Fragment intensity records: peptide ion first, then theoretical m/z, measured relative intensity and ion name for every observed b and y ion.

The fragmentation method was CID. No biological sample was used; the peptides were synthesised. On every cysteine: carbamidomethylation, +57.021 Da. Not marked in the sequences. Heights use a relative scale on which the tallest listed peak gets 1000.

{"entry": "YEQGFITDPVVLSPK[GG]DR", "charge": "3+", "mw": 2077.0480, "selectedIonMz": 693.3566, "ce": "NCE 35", "mz": [293.113,315.172,358.688,415.230,421.172,464.764,478.193,514.298,532.284,562.825,620.338,625.262,629.337,670.862,716.369,727.404,738.346,800.938,829.453,839.393,893.478,894.962,928.521,952.475,954.420,958.000,1051.473,1124.642,1150.542,1239.669,1249.610,1362.694,1449.726], "intensity": [110,90,90,80,100,50,70,20,40,310,200,380,500,330,460,320,160,260,1000,110,570,130,120,120,170,80,30,60,110,20,100,20,10], "assignment": ["b2","y4++","y5++","y6++","b3","y7++","b4","y8++","y3","y9++","y10++","b5","y4","y11++","y5","y12++","b6","y13++","y6","b7","y15++","b15++","y7","b16++","b8","y16++","b9","y9","b10","y10","b11","b12","b13"]}

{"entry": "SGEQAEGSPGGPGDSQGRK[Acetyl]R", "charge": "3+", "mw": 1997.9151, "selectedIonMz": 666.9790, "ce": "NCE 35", "mz": [274.103,345.224,387.222,402.162,473.199,521.773,550.284,578.794,602.242,627.321,659.263,670.837,699.348,746.295,763.869,773.438,799.388,863.417], "intensity": [60,10,30,70,120,50,50,30,150,570,20,10,790,100,1000,30,850,190], "assignment": ["b3","y2","y6++","b4","b5","y9++","y10++","y11++","b6","y12++","b7","y13++","y14++","b8","y15++","y6","y16++","y17++"]}

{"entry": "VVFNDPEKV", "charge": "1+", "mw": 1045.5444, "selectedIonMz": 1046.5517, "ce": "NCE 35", "mz": [346.213,375.224,472.277,575.282,587.304,672.335,701.346,801.378,848.415,929.473,947.483], "intensity": [10,20,1000,170,110,10,140,180,470,190,300], "assignment": ["b3","y3","y4","b5","y5","b6","y6","b7","y7","b8","y8"]}

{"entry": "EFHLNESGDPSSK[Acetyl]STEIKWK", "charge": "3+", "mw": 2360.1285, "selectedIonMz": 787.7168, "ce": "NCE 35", "mz": [277.118,287.689,333.192,402.734,414.177,429.193,446.250,461.287,515.217,527.261,531.303,563.744,574.371,574.819,607.260,618.335,641.304,666.862,703.414,724.375,735.828,752.886,770.347,779.344,796.402,804.461,829.868,857.379,860.923,891.493,894.390,914.400,917.945,950.932,974.487,1014.979,1029.427,1043.016,1061.599,1108.019,1116.550,1148.631,1213.512,1235.663,1332.716], "intensity": [10,10,40,20,90,20,30,30,10,50,30,50,90,50,20,20,100,1000,60,30,20,180,220,420,80,60,10,30,100,120,20,40,410,30,260,30,270,50,50,70,50,20,10,20,70], "assignment": ["b2","y4++","y2","y6++","b3","b7++","y7++","y3","b9++","b4","y8++","b10++","y4","y9++","b11++","y10++","b5","y11++","y5","y12++","b13++","y13++","b6","b14++","y14++","y6","b15++","b7","y15++","y7","b16++","b8","y16++","b17++","y17++","b18++","b9","y18++","y8","b19++","y19++","y9","b11","y10","y11"]}

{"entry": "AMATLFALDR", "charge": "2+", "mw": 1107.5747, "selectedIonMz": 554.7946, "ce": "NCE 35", "mz": [175.119,203.085,274.122,290.146,367.713,375.170,403.230,418.237,453.756,474.267,488.254,519.276,621.336,635.322,706.359,734.420,819.443,835.467,906.504,934.470], "intensity": [100,110,80,210,10,120,220,20,70,630,380,80,1000,200,150,290,120,280,550,40], "assignment": ["y1","b2","b3","y2","y6++","b4","y3","y7++","y8++","y4","b5","y9++","y5","b6","b7","y6","b8","y7","y8","b9"]}

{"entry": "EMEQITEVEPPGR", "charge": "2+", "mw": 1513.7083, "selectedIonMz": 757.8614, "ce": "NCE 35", "mz": [329.193,426.246,518.192,555.289,627.820,631.276,654.357,732.323,783.400,861.366,884.447,960.434,997.531,1089.477,1125.590,1186.530], "intensity": [20,1000,20,320,20,110,140,40,90,70,290,240,50,700,40,20], "assignment": ["y3","y4","b4","y5","y11++","b5","y6","b6","y7","b7","y8","b8","y9","b9","y10","b10"]}